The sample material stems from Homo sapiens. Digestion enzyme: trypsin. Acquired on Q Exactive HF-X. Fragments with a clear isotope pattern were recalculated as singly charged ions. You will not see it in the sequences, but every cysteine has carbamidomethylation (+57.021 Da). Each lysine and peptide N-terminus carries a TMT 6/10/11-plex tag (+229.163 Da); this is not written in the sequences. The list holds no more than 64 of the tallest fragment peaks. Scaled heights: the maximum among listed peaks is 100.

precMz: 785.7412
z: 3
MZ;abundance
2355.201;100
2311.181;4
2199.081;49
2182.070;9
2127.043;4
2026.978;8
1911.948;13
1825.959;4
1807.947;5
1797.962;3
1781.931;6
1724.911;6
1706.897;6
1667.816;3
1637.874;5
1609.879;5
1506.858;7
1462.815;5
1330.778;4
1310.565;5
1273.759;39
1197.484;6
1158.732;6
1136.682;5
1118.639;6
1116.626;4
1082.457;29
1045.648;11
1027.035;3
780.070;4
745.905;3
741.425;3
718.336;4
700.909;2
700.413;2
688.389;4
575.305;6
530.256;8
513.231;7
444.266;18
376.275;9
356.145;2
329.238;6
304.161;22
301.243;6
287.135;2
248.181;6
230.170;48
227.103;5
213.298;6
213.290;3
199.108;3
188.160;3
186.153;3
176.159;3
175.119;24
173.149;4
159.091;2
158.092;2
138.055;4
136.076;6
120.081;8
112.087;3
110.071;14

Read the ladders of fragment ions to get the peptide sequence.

The precursor is at m/z 785.7412, its charge is 3+, and its neutral mass is 2354.202 Da.

Starting from water plus a proton (19.018), the y series reads from the C-terminus:
y1 175.119: +156.101 = R
y2 304.161: +129.042 = E
y4 530.256: +226.095 = a gap that fits E + P (order open)
y6 718.336: +188.080 = a gap that fits G + M, or S + T (order open)
y? 1082.457: +364.121 = unidentified residues
y? 1197.484: +115.027 = D
y? 1310.565: +113.081 = L/I
y? 1667.816: +357.251 = K(+229.16)
y? 1911.948: +244.132 = a gap that fits F + P, or L/I + M (order open)
y? 2026.978: +115.030 = D
Mass difference, last y ion to MH+: 328.23 = V with the terminal +229.16

b series, read from the N-terminus, starting from a proton (1.007):
b1 329.238: +328.231 = V with the terminal +229.16
b2 444.266: +115.028 = D
b3 575.305: +131.039 = M
b4 688.389: +113.084 = L/I
b5 1045.648: +357.259 = K(+229.16)
b6 1158.732: +113.084 = L/I
b7 1273.759: +115.027 = D
b8 1330.778: +57.019 = G
b10 1637.874: +307.096 = a gap that fits C(+57.02) + F (order open)
b11 1724.911: +87.037 = S
b12 1825.959: +101.048 = T

From these steps alone: VDMLKLDG<307.096>ST<226.095>ER. Mass does not tell L from I, so L stands for either.

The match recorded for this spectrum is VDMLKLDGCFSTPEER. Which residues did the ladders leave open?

307.096: C(+57.02)F, 307.099 by calculation
226.095: PE, 226.095 by calculation
Calculated mass 2354.202 Da; observed 2354.202 Da.

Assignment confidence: 99%
Identified fragments: 175.119 [y1], 304.161 [y2], 530.256 [y4], 718.336 [y6], 1082.457 [y9], 1197.484 [y10], 1310.565 [y11], 1667.816 [y12], 1911.948 [y14], 2026.978 [y15], 329.238 [b1], 444.266 [b2], 575.305 [b3], 688.389 [b4], 1045.648 [b5], 1158.732 [b6], 1273.759 [b7], 1330.778 [b8], 745.905 [b9++], 1637.874 [b10], 1724.911 [b11], 1825.959 [b12], 158.092 [y1-NH3], 287.135 [y2-NH3], 1706.897 [b11-H2O], 1807.947 [b12-H2O], 301.243 [a1], 1609.879 [a10], 1797.962 [a12], 780.070 [prec-NH3+++], 2355.201 [prec], 199.108 [int. TP], 227.103 [int. PE], 356.145 [int. PEE], 112.087 [R-NH3 immonium], 120.081 [F immonium], 230.170 [cleaved tag]